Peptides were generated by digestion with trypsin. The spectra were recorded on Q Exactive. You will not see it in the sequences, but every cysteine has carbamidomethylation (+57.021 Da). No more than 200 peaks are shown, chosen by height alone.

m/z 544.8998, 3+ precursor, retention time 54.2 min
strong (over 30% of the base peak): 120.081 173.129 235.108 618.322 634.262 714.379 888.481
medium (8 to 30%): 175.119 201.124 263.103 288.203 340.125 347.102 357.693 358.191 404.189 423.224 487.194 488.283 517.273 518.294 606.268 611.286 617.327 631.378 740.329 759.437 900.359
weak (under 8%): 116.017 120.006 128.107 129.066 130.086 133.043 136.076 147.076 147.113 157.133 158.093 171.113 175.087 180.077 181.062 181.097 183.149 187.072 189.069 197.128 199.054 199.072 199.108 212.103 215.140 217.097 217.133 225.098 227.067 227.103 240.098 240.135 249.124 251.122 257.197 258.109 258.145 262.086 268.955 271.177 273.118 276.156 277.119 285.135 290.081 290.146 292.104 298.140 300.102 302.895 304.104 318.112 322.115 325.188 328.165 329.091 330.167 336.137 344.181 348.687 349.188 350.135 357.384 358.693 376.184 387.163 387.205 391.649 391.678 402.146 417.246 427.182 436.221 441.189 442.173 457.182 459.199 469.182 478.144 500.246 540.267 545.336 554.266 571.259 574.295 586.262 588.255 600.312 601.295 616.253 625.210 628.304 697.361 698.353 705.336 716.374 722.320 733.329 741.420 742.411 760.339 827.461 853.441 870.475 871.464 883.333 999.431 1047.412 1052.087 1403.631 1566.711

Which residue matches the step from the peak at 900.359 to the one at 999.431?
The gap equals 99.072 and corresponds to valine (V), which has a residue mass of 99.068.

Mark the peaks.
120.081,immonium F
634.262,b5
487.194,b4
611.286,y5
606.268,a5
900.359,y7
423.224,y3
340.125,b3
347.102,CEG internal
740.329,y6
459.199,a4
733.329,b6
133.043,immonium C(cam)
722.320,y6-H2O
276.156,y2
616.253,b5-H2O
147.113,y1
225.098,b2
258.145,y2-H2O
322.115,b3-H2O
478.144,CEGM internal
130.086,y1-NH3
705.336,a6
554.266,y4
469.182,b4-H2O
999.431,y8
318.112,EGM internal
442.173,y7-NH3 2+
350.135,SDF internal
336.137,GMF internal
883.333,y7-NH3
329.091,CEG-H2O internal
300.102,EGM-H2O internal

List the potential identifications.
HSDFFVCEGMFEK (high, 99%)
Probable second peptide in the scan: DFLPEAEIR/2 at m/z 545.28, with y1 175.119, b2 263.103, y2 288.203, b3 376.184, y3 417.246, y4 488.283, y5 617.327, y6 714.379, y7 827.461